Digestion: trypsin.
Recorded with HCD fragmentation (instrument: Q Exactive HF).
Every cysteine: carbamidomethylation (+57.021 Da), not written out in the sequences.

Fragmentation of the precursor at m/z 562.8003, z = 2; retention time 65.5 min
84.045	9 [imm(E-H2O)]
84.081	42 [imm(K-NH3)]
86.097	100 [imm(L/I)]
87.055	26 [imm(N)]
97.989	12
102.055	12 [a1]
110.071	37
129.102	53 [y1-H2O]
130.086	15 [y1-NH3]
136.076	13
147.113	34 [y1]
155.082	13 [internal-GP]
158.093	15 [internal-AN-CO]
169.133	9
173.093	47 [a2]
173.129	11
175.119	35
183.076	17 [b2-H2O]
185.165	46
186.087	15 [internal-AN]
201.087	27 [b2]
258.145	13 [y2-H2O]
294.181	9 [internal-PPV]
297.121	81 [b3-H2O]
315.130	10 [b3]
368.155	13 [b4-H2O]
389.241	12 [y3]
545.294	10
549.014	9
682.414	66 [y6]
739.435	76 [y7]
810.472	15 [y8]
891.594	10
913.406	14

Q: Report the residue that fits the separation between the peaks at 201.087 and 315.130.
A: Delta = 114.043; match: asparagine (N) (residue mass 114.043).

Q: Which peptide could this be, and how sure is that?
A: EANAGPPVIEK, 99%

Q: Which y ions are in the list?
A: y1, y3, y6, y7 and y8.

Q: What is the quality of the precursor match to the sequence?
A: We calculate m/z 562.8009, so the error is -1.1 ppm.

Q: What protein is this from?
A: Vacuolar protein sorting-associated protein 13 (vps-13a, Q94010), residues 1374 to 1384.

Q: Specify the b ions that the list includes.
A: b2 and b3.